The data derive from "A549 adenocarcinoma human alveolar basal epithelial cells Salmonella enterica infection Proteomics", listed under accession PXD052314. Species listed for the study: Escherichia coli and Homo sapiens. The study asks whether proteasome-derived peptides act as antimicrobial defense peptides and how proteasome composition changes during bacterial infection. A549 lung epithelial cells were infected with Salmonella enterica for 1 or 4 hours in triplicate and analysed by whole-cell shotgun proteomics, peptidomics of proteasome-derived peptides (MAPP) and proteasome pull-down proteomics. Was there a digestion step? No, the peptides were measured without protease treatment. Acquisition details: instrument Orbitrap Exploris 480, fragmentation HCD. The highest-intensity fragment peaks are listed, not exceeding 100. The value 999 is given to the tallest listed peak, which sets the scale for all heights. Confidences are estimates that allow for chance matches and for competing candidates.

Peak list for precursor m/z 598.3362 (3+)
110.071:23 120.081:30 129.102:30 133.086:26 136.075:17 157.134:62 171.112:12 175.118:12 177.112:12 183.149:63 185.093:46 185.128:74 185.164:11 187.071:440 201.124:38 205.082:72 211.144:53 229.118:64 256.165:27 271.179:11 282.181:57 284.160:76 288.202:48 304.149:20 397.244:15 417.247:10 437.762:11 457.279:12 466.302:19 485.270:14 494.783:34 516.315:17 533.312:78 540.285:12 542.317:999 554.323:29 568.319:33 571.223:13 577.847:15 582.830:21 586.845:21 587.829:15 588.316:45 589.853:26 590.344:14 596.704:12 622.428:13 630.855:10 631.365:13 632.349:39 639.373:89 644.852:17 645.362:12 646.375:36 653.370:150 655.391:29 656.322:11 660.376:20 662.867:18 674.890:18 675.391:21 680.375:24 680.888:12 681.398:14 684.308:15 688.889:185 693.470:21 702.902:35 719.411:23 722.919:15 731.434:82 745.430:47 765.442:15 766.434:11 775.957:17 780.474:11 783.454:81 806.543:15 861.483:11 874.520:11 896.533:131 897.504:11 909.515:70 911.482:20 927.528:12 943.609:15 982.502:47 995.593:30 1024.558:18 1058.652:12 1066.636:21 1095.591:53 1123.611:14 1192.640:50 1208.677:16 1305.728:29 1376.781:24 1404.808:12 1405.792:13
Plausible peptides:
  LAPLAKVIHDNFGIVEG (confidence 0.99)
Explained intensity: 26%
Cleavages seen: 11 of 16
Protein match: Glyceraldehyde-3-phosphate dehydrogenase (GAPDH, P04406)
Position in protein: 157-173
Species: Homo sapiens
Precursor neutral mass: 1791.987 Da
Fragment matches: imm. H at 110.07, imm. F at 120.08, a(2) at 157.13, b(2) at 185.13, y(2)-H2O at 187.07, y(2) at 205.08, b(3) at 282.18, y(3) at 304.15, internal-FGIV at 417.25, b(5) at 466.30, b(11)(2+) at 586.85, internal-PLAKVI at 622.43, b(12)(2+) at 660.38, b(13)-NH3(2+) at 680.38, b(13)(2+) at 688.89, b(7) at 693.47, b(14)(2+) at 745.43, b(8) at 806.54, b(9) at 943.61, b(13) at 1376.78